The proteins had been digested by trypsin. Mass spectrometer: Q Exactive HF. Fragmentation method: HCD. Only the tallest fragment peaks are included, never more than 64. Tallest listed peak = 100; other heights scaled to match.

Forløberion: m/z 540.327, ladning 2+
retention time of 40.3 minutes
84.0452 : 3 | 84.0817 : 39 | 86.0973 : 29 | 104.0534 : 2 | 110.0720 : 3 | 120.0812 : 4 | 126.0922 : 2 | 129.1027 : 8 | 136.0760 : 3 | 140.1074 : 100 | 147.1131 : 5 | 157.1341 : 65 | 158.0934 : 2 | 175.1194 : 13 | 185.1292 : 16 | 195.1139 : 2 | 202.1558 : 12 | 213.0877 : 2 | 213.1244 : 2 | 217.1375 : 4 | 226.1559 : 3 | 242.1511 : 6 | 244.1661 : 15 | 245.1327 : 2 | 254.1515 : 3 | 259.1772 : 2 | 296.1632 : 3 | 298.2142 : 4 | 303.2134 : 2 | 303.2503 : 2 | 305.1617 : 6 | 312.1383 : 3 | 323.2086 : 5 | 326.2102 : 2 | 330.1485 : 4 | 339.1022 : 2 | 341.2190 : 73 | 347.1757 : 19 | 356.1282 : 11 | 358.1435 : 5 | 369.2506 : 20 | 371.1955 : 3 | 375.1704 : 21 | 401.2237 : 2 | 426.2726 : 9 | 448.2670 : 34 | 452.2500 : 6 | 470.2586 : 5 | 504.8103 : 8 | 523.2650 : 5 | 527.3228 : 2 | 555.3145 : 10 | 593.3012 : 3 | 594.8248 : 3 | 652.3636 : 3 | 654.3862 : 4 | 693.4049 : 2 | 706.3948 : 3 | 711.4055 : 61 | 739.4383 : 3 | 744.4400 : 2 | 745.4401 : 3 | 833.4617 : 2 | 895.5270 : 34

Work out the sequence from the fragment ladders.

Neutral precursor mass: 1078.639 Da, from m/z 540.327 at charge 2+.

y ladder from the C-terminus, baseline water + proton = 19.018:
y1 147.1131: +128.0953 = K
y2 244.1661: +97.0530 = P
y3 341.2190: +97.0529 = P
y4 470.2586: +129.0396 = E
y 654.3862: +184.1276 = a gap that could be A + L/I
y 711.4055: +57.0193 = G
y 895.5270: +184.1215 = a gap that could be A + L/I
Going from the last y ion to the whole peptide (MH+): 184.12 = a gap that could be A + L/I

b ladder, read from the N-terminal end, beginning with a proton (1.007):
b2 185.1292: +184.1219 = a gap that could be A + L/I
b 369.2506: +184.1214 = a gap that could be A + L/I
b 426.2726: +57.0220 = G
b 739.4383: +313.1657 = residues left unassigned
Difference between MH+ less water and the last b ion: 322.20 = residues left unassigned

Sequence with mass gaps: [184.1219][184.1214]G[184.1276]EPPK.

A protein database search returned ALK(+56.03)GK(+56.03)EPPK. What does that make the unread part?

- AL: calculated 184.121, observed 184.1219
- K(+56.03): calculated 184.121, observed 184.1214
- K(+56.03): calculated 184.121, observed 184.1276
Calculated mass 1078.639 Da; observed 1078.639 Da.

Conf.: good, 90%
Peak labels: immonium E-18 (84.0452) | immonium K-17 (84.0817) | immonium L/I (86.0973) | y1-18 (129.1027) | y1 (147.1131) | a2 (157.1341) | b2 (185.1292) | internal-PP (195.1139) | y2-18 (226.1559) | internal-K(+56.03)G (242.1511) | y2 (244.1661) | internal-LK(+56.03) (298.2142) | y3-18 (323.2086) | y3 (341.2190) | b3 (369.2506) | internal-GK(+56.03)E (371.1955) | b4 (426.2726) | y7^2 (448.2670) | y4-18 (452.2500) | y4 (470.2586) | y8^2 (504.8103) | internal-K(+56.03)GK(+56.03)E (555.3145) | y5 (654.3862) | y6 (711.4055) | b6 (739.4383) | y7 (895.5270)